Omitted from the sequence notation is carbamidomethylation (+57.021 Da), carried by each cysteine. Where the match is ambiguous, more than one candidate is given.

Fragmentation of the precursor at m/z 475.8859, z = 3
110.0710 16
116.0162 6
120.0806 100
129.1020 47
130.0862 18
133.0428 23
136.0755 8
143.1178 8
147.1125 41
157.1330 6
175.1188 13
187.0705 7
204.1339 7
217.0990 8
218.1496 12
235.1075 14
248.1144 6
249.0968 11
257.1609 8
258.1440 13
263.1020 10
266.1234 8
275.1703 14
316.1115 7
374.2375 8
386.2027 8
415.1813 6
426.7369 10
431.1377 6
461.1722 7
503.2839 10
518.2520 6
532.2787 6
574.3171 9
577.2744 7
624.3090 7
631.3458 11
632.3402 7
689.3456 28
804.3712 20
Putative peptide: QHPDVCGEVEQK, probability 99%
Mods: only the fixed ones | Precursor mass error: +0.3 ppm | Residues whose order the peaks leave open: Q1-H2, P3-V5, G7-E8, V9-E10
Ion assignments:
110.0710 16 Imm-H
116.0162 6 unknown
120.0806 100 unknown
129.1020 47 y1-H2O
130.0862 18 y1-NH3
133.0428 23 Imm-C(cam)
136.0755 8 unknown
143.1178 8 unknown
147.1125 41 y1
157.1330 6 unknown
175.1188 13 unknown
187.0705 7 unknown
204.1339 7 unknown
217.0990 8 unknown
218.1496 12 unknown
235.1075 14 unknown
248.1144 6 b2-H2O
249.0968 11 b2-NH3
257.1609 8 y2-H2O
258.1440 13 y2-NH3
263.1020 10 unknown
266.1234 8 b2
275.1703 14 y2
316.1115 7 unknown
374.2375 8 unknown
386.2027 8 y3-H2O
415.1813 6 internal-GEVE
426.7369 10 unknown
431.1377 6 unknown
461.1722 7 b4-NH3
503.2839 10 y4
518.2520 6 unknown
532.2787 6 unknown
574.3171 9 unknown
577.2744 7 b5
624.3090 7 unknown
631.3458 11 unknown
632.3402 7 unknown
689.3456 28 y6
804.3712 20 unknown

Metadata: Experimental condition: organism: human gut metagenome; material: feces (ex vivo cultured gut microbiota). Protein cleavage by trypsin. Mass spectrometer Orbitrap Exploris 480, fragmentation HCD.